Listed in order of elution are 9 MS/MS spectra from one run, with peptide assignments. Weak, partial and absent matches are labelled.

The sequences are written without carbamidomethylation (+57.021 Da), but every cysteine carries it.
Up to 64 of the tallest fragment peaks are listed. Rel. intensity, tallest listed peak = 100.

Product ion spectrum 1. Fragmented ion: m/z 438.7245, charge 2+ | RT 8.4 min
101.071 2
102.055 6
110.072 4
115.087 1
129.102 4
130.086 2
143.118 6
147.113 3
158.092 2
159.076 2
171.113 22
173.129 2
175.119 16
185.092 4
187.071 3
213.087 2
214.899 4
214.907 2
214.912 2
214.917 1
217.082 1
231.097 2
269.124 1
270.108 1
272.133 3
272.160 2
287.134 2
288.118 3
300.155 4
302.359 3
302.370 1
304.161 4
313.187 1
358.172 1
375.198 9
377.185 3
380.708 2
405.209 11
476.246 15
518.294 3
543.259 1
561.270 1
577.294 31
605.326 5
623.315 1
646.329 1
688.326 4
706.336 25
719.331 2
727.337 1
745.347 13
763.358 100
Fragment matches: 102.055 -> E immonium | 143.118 -> a2 | 158.092 -> y1-NH3 | 159.076 -> internal GE-CO | 171.113 -> b2 | 175.119 -> y1 | 187.071 -> internal GE | 213.087 -> internal ET-H2O | 231.097 -> internal ET | 270.108 -> internal GET-H2O | 272.160 -> a3 | 287.134 -> y2-NH3 | 288.118 -> internal GET | 300.155 -> b3 | 304.161 -> y2 | 358.172 -> y3-NH3 | 375.198 -> y3 | 476.246 -> y4 | 577.294 -> y5 | 688.326 -> y6-H2O | 706.336 -> y6 | 745.347 -> y7-H2O | 763.358 -> y7
Potential peptides:
#1 IGETTAER, firm
Residues the ladder does not order: none

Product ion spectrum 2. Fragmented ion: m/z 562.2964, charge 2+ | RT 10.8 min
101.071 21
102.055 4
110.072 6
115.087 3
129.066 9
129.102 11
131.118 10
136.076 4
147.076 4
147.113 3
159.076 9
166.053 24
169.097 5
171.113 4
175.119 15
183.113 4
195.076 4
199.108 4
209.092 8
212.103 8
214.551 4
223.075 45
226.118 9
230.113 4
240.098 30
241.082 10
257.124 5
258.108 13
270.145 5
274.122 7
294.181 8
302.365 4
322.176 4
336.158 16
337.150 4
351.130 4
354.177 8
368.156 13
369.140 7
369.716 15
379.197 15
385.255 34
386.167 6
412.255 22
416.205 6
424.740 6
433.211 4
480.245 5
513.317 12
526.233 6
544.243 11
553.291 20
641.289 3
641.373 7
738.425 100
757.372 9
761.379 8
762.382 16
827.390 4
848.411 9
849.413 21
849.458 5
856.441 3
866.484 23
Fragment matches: 101.071 -> a1 | 175.119 -> y1 | 226.118 -> internal QP | 230.113 -> a2 | 240.098 -> b2-H2O | 241.082 -> b2-NH3 | 257.124 -> internal QQ | 258.108 -> b2 | 354.177 -> internal QPQ | 368.156 -> b3-H2O | 369.140 -> b3-NH3 | 369.716 -> y6 2+ | 385.255 -> y3 | 386.167 -> b3 | 513.317 -> y4 | 553.291 -> p-H2O 2+ | 641.373 -> y5 | 738.425 -> y6 | 849.458 -> y7-NH3 | 866.484 -> y7
Potential peptides:
#1 QQ(deam)QPQQPLR, fair
#2 Q(deam)QQPQQPLR, speculative

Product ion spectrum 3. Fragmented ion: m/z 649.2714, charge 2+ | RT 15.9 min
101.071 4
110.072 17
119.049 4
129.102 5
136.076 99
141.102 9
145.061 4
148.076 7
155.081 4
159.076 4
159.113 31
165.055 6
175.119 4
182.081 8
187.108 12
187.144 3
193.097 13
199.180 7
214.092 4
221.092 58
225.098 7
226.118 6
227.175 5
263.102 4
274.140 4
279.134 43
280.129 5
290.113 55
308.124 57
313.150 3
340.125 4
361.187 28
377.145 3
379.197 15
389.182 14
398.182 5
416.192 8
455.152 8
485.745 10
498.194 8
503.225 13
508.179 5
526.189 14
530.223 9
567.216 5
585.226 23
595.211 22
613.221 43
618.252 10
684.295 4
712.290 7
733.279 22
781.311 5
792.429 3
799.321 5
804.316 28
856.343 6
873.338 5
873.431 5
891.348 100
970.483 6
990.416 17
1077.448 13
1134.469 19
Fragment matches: 110.072 -> H immonium | 136.076 -> Y immonium | 145.061 -> internal GS | 159.076 -> internal SA | 159.113 -> internal SV-CO | 182.081 -> y1 | 187.108 -> internal SV | 193.097 -> a2 | 221.092 -> b2 | 225.098 -> internal SH | 274.140 -> internal SVS | 279.134 -> y2 | 280.129 -> a3 | 290.113 -> b3-H2O | 308.124 -> b3 | 340.125 -> internal DSH | 389.182 -> b4-H2O | 398.182 -> y3-H2O | 416.192 -> y3 | 455.152 -> internal DDSH | 503.225 -> y4 | 530.223 -> y10-H2O 2+ | 618.252 -> y5 | 733.279 -> y6 | 804.316 -> y7 | 873.338 -> y8-H2O | 891.348 -> y8 | 990.416 -> y9 | 1077.448 -> y10 | 1134.469 -> y11
Potential peptides:
#1 YGSVSADDSHPY, firm
Residues the ladder does not order: none

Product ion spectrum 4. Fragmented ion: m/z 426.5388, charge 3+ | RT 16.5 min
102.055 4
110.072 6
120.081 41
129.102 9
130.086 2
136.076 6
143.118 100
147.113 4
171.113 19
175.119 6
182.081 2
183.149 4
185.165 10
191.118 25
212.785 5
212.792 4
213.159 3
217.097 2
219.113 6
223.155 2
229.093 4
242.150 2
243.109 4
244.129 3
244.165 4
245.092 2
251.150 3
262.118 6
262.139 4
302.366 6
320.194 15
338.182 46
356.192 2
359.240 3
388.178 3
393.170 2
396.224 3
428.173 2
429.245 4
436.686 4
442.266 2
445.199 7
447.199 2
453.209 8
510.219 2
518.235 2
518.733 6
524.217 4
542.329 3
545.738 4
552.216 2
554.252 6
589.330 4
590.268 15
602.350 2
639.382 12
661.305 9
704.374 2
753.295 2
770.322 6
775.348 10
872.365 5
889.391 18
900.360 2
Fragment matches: 110.072 -> H immonium | 120.081 -> F immonium | 136.076 -> Y immonium | 143.118 -> a2 | 171.113 -> b2 | 175.119 -> y1 | 191.118 -> internal AF-CO | 219.113 -> internal AF | 229.093 -> internal NN | 242.150 -> b3 | 262.118 -> internal FN | 338.182 -> y2 | 388.178 -> y6 2+ | 436.686 -> y7-NH3 2+ | 445.199 -> y7 2+ | 447.199 -> internal AFNN | 453.209 -> y3 | 510.219 -> y8-NH3 2+ | 518.733 -> y8 2+ | 545.738 -> y9-NH3 2+ | 554.252 -> y9 2+ | 590.268 -> y4 | 661.305 -> y5 | 775.348 -> y6 | 872.365 -> y7-NH3 | 889.391 -> y7
Potential peptides:
#1 GIAFNNAHDYR, firm
Residues the ladder does not order: G1-I2

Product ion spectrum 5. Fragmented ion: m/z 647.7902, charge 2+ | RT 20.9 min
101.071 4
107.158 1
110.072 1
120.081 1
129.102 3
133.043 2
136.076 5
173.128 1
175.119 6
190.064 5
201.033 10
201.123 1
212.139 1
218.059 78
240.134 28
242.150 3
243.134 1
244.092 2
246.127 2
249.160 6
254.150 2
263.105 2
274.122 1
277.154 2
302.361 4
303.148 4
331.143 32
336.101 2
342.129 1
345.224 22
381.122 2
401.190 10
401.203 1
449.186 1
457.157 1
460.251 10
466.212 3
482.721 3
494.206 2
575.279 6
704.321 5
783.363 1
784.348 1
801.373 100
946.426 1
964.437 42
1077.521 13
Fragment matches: 133.043 -> C(cam) immonium | 136.076 -> Y immonium | 175.119 -> y1 | 190.064 -> a2 | 218.059 -> b2 | 246.127 -> internal CI-CO | 249.160 -> internal IY-CO | 274.122 -> internal CI | 277.154 -> internal IY | 303.148 -> a3 | 331.143 -> b3 | 342.129 -> internal PQ(deam)D | 345.224 -> y3 | 401.190 -> y7 2+ | 457.157 -> internal PQ(deam)DD | 460.251 -> y4 | 466.212 -> a4 | 482.721 -> y8 2+ | 494.206 -> b4 | 575.279 -> y5 | 704.321 -> y6 | 783.363 -> y7-H2O | 784.348 -> y7-NH3 | 801.373 -> y7 | 946.426 -> y8-H2O | 964.437 -> y8 | 1077.521 -> y9
Potential peptides:
#1 GCIYPQ(deam)DDGIR, firm
Residues the ladder does not order: G1-C2, G9-I10

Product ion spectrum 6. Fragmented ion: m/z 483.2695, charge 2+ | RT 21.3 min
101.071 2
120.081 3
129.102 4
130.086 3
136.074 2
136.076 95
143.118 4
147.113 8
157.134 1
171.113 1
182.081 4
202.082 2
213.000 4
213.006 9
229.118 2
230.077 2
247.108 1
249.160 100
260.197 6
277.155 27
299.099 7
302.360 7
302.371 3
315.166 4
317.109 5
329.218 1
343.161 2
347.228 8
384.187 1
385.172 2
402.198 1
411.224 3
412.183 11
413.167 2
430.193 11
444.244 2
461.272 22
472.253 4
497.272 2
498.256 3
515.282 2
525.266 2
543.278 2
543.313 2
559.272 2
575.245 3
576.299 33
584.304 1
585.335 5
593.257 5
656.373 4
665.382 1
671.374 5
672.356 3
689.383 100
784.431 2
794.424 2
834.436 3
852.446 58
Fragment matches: 129.102 -> y1-H2O | 130.086 -> y1-NH3 | 136.076 -> Y immonium | 147.113 -> y1 | 202.082 -> internal NS | 229.118 -> internal ID | 230.077 -> internal DN | 249.160 -> a2 | 260.197 -> y2 | 277.155 -> b2 | 299.099 -> internal DNS-H2O | 315.166 -> internal NSL | 317.109 -> internal DNS | 329.218 -> y3-H2O | 343.161 -> internal IDN | 347.228 -> y3 | 430.193 -> internal IDNS | 444.244 -> y4-NH3 | 461.272 -> y4 | 559.272 -> y5-NH3 | 576.299 -> y5 | 671.374 -> y6-H2O | 672.356 -> y6-NH3 | 689.383 -> y6 | 834.436 -> y7-H2O | 852.446 -> y7
Potential peptides:
#1 IYIDNSLK, firm
Residues the ladder does not order: none

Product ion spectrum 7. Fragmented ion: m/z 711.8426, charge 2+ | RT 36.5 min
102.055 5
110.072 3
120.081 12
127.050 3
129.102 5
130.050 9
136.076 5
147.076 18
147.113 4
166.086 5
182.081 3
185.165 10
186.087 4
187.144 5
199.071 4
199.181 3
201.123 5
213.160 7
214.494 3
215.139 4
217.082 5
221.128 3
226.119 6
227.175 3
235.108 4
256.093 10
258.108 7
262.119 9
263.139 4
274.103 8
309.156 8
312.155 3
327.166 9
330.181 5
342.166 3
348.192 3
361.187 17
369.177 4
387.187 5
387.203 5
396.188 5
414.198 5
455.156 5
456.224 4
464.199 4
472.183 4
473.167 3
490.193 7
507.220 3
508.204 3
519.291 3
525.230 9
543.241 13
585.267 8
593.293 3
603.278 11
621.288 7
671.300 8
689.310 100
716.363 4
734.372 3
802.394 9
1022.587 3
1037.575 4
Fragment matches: 102.055 -> E immonium | 120.081 -> F immonium | 127.050 -> b2-H2O | 130.050 -> y1-NH3 | 147.076 -> y1 | 199.071 -> internal SE-H2O | 201.123 -> internal IS | 217.082 -> internal SE | 226.119 -> internal PGA | 235.108 -> internal SF | 256.093 -> b3-H2O | 258.108 -> y2-H2O | 274.103 -> b3 | 327.166 -> internal PGAT | 330.181 -> internal ISF-H2O | 348.192 -> internal ISF | 369.177 -> b4-H2O | 387.187 -> b4 | 414.198 -> internal PGATS | 464.199 -> y4 | 543.241 -> internal PGATSE | 593.293 -> a6 | 603.278 -> b6-H2O | 621.288 -> b6 | 671.300 -> y7-H2O | 689.310 -> y7 | 716.363 -> b7-H2O | 734.372 -> b7 | 802.394 -> y8
Potential peptides:
#1 GSEISFIPGATSEQ, good
Residues the ladder does not order: G1-E3, S5-F6, P8-A10, T11-E13

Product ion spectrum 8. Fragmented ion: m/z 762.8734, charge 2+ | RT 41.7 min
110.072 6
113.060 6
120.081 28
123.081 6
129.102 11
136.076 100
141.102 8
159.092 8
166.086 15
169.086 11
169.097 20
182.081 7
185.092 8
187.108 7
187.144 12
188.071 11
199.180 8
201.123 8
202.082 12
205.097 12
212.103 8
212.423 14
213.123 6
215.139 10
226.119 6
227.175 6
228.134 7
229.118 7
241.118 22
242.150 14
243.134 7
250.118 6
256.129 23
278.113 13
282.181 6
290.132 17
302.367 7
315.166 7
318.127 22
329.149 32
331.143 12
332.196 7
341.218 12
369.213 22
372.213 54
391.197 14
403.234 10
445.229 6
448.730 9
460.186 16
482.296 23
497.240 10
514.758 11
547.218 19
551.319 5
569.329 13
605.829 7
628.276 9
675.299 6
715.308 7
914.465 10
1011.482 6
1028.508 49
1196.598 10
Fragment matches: 120.081 -> F immonium | 136.076 -> Y immonium | 141.102 -> internal PA-CO | 166.086 -> y1 | 169.097 -> internal PA | 185.092 -> b2 | 199.180 -> internal IL-CO | 201.123 -> internal LS | 212.103 -> internal NP | 227.175 -> internal IL | 228.134 -> a3 | 256.129 -> b3 | 282.181 -> internal PAI | 329.149 -> y2 | 341.218 -> a4 | 369.213 -> b4 | 460.186 -> internal PTM(ox)N | 482.296 -> b5 | 497.240 -> y4 | 551.319 -> b6-H2O | 569.329 -> b6 | 628.276 -> internal PTM(ox)NPA | 914.465 -> b9 | 1011.482 -> b10-NH3 | 1028.508 -> b10 | 1196.598 -> b12
Potential peptides:
#1 SPAILSPTM(ox)NPAYF, fair
#2 SPAIISPTM(ox)NPAYF, speculative

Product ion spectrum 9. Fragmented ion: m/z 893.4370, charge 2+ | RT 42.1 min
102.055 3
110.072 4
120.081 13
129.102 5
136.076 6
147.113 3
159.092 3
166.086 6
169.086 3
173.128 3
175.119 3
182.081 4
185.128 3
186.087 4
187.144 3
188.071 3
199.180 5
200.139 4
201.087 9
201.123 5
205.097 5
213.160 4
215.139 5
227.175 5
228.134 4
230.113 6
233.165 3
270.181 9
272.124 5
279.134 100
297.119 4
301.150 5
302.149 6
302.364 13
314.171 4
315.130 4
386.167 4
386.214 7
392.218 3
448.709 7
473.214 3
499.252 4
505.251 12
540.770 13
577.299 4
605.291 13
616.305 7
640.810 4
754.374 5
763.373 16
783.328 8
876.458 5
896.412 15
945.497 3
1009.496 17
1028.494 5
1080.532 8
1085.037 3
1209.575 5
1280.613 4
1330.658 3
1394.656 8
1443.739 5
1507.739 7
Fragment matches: 102.055 -> E immonium | 110.072 -> H immonium | 136.076 -> Y immonium | 182.081 -> y1 | 185.128 -> internal LA | 186.087 -> internal AN | 199.180 -> internal LL-CO | 200.139 -> internal NI-CO | 201.087 -> internal AE | 213.160 -> internal VL | 227.175 -> internal LL | 228.134 -> internal NI | 272.124 -> internal AEA | 279.134 -> y2 | 297.119 -> internal EAN-H2O | 314.171 -> internal LAE | 315.130 -> internal EAN | 386.167 -> internal AEAN | 392.218 -> y3 | 448.709 -> b8 2+ | 505.251 -> b9 2+ | 540.770 -> b10 2+ | 577.299 -> y5 | 605.291 -> b11 2+ | 640.810 -> b12 2+ | 754.374 -> b14 2+ | 783.328 -> b7 | 896.412 -> b8 | 945.497 -> b9-CH4SO | 1009.496 -> b9 | 1080.532 -> b10 | 1209.575 -> b11 | 1280.613 -> b12 | 1330.658 -> b13-CH4SO | 1394.656 -> b13 | 1443.739 -> b14-CH4SO | 1507.739 -> b14
Potential peptides:
#1 MPGHM(ox)NVLLAEANIPY, tentative
#2 M(ox)PGHMNVLLAEANIPY, tentative

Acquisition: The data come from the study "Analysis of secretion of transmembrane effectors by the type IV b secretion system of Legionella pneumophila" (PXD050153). Taxon: Legionella pneumophila. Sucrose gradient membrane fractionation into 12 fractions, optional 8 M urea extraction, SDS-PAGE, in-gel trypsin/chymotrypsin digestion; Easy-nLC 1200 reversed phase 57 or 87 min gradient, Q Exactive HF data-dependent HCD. Protein digestion was performed with trypsin. The data were collected using HCD fragmentation.